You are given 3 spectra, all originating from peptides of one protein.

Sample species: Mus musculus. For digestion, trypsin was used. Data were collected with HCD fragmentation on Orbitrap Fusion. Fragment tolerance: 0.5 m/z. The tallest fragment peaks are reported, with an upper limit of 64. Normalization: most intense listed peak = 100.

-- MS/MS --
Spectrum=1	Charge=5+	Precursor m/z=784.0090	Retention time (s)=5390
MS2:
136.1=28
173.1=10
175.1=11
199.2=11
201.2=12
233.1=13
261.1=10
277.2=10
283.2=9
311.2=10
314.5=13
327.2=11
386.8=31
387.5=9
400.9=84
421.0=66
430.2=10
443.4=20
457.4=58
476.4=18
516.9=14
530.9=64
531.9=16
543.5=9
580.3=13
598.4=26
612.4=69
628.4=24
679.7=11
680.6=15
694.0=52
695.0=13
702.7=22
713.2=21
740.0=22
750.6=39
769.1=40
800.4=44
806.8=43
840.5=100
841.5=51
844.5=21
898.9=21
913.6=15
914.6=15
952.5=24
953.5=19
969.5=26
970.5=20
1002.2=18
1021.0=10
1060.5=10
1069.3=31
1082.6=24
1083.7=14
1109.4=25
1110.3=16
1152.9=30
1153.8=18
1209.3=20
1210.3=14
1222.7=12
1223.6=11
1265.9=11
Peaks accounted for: 175.1 (y1), 580.3 (y4), 840.5 (y6), 421.0 (y6++), 969.5 (y7), 1082.6 (y8), 598.4 (y9++), 1109.4 (y19++), 740.0 (y19+++), 1152.9 (y20++), 769.1 (y20+++), 1209.3 (y21++), 1265.9 (y22++), 1002.2 (y25+++), 800.4 (b6), 400.9 (b6++), 913.6 (b7), 457.4 (b7++), 1060.5 (b8), 530.9 (b8++), 612.4 (b9++), 694.0 (b10++), 750.6 (b11++), 914.6 (b15++), 806.8 (y21+++ or b12++), 952.5 (y7-NH3 or y15++), 136.1 (imm. Y), 841.5 (y6 iso1), 970.5 (y7 iso1), 1083.7 (y8 iso1)
Best candidate: EERTFHIFYYLLSGAGEHLKTDLLLEPYNKYR, probability 99%

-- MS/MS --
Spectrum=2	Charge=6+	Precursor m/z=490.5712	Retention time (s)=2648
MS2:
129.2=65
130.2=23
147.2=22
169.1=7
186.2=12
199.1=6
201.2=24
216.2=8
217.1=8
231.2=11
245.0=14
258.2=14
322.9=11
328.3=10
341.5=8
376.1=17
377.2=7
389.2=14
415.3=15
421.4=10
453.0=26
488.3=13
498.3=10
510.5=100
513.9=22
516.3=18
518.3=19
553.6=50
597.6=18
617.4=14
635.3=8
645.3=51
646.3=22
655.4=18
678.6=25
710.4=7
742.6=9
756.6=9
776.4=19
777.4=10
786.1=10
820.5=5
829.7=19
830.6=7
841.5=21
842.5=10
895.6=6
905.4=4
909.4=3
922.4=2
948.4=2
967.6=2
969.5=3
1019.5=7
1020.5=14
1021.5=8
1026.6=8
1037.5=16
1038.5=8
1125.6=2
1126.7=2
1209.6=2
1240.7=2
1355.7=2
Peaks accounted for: 147.2 (y1), 389.2 (y3), 518.3 (y4), 655.4 (y5), 328.3 (y5++), 841.5 (y7), 421.4 (y7++), 969.5 (y8), 1026.6 (y9), 513.9 (y9++), 1125.6 (y10), 1240.7 (y11), 1355.7 (y12), 678.6 (y12++), 742.6 (y13++), 786.1 (y14++), 829.7 (y15++), 553.6 (y15+++), 217.1 (b3++), 922.4 (b7), 1037.5 (b8), 129.2 (y1-H2O), 820.5 (y15-H2O++), 415.3 (b3-NH3), 516.3 (b4-NH3), 645.3 (b5-NH3), 776.4 (b6-NH3), 905.4 (b7-NH3), 1019.5 (b8-H2O), 1020.5 (b8-NH3), 510.5 (b8-H2O++), 258.2 (b2-H2O or y2-H2O), 646.3 (b5-NH3 iso1), 777.4 (b6-NH3 iso1), 842.5 (y7 iso1), 1021.5 (b8-NH3 iso1), 1038.5 (b8 iso1), 1126.7 (y10 iso1)
Best candidate: QFRTEMEDLMSSKDDVGKSVHELEK, probability 99%

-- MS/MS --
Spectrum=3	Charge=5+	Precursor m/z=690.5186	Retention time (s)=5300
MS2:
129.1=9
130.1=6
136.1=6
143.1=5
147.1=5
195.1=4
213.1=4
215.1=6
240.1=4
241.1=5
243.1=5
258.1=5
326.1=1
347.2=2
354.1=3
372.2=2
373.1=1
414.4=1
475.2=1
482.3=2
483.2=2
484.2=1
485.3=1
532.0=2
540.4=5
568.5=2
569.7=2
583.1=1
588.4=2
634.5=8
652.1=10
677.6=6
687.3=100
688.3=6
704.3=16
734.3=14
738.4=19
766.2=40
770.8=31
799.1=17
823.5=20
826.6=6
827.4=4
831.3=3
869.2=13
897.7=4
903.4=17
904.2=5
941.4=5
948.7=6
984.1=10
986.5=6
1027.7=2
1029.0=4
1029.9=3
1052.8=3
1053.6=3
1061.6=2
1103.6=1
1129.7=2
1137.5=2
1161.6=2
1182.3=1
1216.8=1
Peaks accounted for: 147.1 (y1), 588.4 (y5), 634.5 (y10++), 704.3 (y17+++), 869.2 (y21+++), 903.4 (y22+++), 984.1 (y24+++), 129.1 (y1-H2O), 734.3 (y6-NH3), 240.1 (b2-H2O), 241.1 (b2-NH3), 354.1 (b3-NH3), 482.3 (b4-H2O), 823.5 (y20+++ or b20+++), 687.3 (prec-H2O^5), 136.1 (imm. Y)
Best candidate: QELEEICHDLEARVEEEEERCQYLQAEK, probability 99%

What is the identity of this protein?
Myosin-9 (Myh9, Q8VDD5).